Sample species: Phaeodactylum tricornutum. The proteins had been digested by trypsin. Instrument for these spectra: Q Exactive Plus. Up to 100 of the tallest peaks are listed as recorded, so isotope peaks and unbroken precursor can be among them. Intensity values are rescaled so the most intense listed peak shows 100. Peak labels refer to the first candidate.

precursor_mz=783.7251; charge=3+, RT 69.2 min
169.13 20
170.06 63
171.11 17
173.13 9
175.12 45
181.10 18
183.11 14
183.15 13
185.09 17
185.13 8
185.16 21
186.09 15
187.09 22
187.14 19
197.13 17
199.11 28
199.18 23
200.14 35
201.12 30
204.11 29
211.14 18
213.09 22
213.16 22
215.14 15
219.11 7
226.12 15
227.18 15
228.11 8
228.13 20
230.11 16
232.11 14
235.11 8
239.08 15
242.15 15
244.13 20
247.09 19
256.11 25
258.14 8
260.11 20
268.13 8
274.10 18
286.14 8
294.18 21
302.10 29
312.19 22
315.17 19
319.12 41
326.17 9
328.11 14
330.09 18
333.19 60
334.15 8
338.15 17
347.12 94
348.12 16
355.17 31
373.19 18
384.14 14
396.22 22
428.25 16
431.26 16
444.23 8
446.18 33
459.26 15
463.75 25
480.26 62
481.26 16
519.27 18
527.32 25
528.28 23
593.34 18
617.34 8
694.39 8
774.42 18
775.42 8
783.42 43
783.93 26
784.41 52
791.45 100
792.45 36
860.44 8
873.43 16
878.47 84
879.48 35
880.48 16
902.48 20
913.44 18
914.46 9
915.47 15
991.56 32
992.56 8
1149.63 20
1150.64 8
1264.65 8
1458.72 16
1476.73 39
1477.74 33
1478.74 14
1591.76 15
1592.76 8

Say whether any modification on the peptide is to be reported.
Yes, the peptide carries carbamidomethylation on C2.

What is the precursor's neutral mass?
Using (m/z − 1.00728) × 3, the mass is 2348.153 Da.

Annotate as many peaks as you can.
333.19 y(2) +WK | 480.26 y(3) +F | 593.34 y(4) +I | 694.39 y(5) +T | 791.45 y(6) +P | 396.22 y(6)++ | 878.47 y(7) +S | 991.56 y(8) +L | 1149.63 y(10) +GT | 1264.65 y(11) +D | 1476.73 y(13) +PD | 1591.76 y(14) +D | 860.44 y(15)++ +K | 347.12 b(2) +WC(cam) | 446.18 b(3) +V | 873.43 b(7) | 774.42 y(6)-NH3 | 1458.72 y(13)-H2O | 319.12 a(2) | 268.13 SPT-H2O internal | 274.10 DGT internal | 286.14 SPT internal | 294.18 PTI-H2O internal | 312.19 PTI internal | 315.17 AKD internal | 328.11 DPD internal | 373.19 C(cam)VL internal | 428.25 LAKD internal | 444.23 C(cam)VLA internal | 459.26 PTIF internal | 348.12 b(2) isotope | 481.26 y(3) isotope | 775.42 y(6)-NH3 isotope | 792.45 y(6) isotope | 879.48 y(7) isotope | 880.48 y(7) 2nd isotope | 992.56 y(8) isotope | 1150.64 y(10) isotope | 1477.74 y(13) isotope | 1478.74 y(13) 2nd isotope | 1592.76 y(14) isotope

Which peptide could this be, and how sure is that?
1. WC(cam)VLAKDPDDGTLSPTIFWK	0.99

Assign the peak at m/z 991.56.
m/z 991.56 corresponds to y(8), i.e. the last 8 residues (LSPTIFWK), charge 1+.

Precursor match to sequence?
With a calculated m/z of 783.7243, the error comes to +1.0 ppm.

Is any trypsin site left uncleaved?
Missed after K6; count 1.